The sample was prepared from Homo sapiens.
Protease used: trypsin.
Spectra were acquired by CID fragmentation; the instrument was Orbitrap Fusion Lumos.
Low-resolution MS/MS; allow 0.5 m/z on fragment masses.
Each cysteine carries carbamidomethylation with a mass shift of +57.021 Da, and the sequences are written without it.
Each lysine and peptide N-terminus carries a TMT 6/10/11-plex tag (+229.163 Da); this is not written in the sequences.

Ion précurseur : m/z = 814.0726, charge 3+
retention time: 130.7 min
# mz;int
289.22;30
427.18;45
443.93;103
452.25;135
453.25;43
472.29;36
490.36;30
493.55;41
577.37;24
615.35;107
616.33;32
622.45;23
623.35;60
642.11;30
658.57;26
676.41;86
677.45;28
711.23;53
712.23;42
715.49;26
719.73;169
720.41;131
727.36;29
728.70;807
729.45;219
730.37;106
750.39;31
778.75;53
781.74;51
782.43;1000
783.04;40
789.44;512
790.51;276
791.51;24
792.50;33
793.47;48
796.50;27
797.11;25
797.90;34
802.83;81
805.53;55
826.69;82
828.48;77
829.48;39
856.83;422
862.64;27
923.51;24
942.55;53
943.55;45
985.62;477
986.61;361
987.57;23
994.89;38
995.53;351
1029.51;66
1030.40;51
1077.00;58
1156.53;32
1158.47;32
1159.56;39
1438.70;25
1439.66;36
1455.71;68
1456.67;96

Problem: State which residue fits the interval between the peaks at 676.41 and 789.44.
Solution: Observed difference: 113.03. Matching residue: leucine or isoleucine (L/I). Residue mass: 113.08.

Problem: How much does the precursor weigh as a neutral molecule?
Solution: The neutral mass is 2439.196 Da, from (m/z − 1.00728) × 3.

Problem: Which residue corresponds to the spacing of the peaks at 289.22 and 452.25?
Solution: Subtraction gives 163.03, which matches the residue mass of tyrosine (Y) (163.06).

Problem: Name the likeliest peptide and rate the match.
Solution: {"ESMVIPVPEAESNVNYYNR": "99%"}

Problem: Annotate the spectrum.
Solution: y2 at 289.22 | y3 at 452.25 | y4 at 615.35 | y6 at 828.48 | y7 at 942.55 | y8 at 1029.51 | y9 at 1158.47 | y12 at 1455.71 | y12^2+ at 728.70 | y14^2+ at 826.69 | b3 at 577.37 | b4 at 676.41 | b5 at 789.44 | b6^2+ at 443.93 | b7 at 985.62 | b10^2+ at 642.11 | b14^2+ at 856.83 | y12-NH3 at 1438.70 | y16-H2O^2+ at 923.51 | y12-H2O^2+ or y12-NH3^2+ at 719.73 | y3 isotope at 453.25 | y4 isotope at 616.33 | b4 isotope at 677.45 | b5 isotope at 790.51 | y6 isotope at 829.48 | b7 isotope at 986.61 | y8 isotope at 1030.40

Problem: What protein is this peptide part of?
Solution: Enhancer of polycomb homolog 2 (EPC2, Q52LR7), residues 70 to 88.

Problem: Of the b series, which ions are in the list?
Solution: b3, b4, b5, b6, b7, b10 and b14.